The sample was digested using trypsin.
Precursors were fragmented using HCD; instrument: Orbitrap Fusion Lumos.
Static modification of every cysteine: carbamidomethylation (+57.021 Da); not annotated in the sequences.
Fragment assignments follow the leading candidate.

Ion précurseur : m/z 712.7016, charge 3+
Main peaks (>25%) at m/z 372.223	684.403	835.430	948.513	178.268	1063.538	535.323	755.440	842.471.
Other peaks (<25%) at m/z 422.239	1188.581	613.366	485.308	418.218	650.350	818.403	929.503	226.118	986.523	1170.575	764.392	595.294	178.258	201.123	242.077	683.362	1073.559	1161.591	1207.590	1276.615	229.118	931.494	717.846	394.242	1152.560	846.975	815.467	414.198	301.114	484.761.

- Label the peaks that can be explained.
  - y3 +PQK, 372.223
- y4 +L, 485.308
- y5 +Q, 613.366
- y6 +A, 684.403
- y7 +A, 755.440
- y8 +S, 842.471
- y9 +S, 929.503
- y10 +G, 986.523
- y11 +S, 1073.559
- y12 +D, 1188.581
- b5, 422.239
- b6 +L, 535.323
- b7 +D, 650.350
- b8 +N, 764.392
- b9 +A, 835.430
- b10 +I, 948.513
- b11 +D, 1063.538
- b13 +SG, 1207.590
- y10-H2O++, 484.761
- y12-H2O, 1170.575
- b9-NH3, 818.403
- b10-NH3, 931.494
- b14-H2O, 1276.615
- a5, 394.242
- internal LD-CO, 201.123
- internal PQ, 226.118
- internal LD, 229.118
- internal DNA, 301.114
- internal LDNA, 414.198

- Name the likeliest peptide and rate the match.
  PGPGLLDNAIDSGSSAAQLPQK (prob. 99%)

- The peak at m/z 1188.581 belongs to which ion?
  Identity of m/z 1188.581: y12 - the last 12 residues (DSGSSAAQLPQK), charge 1+.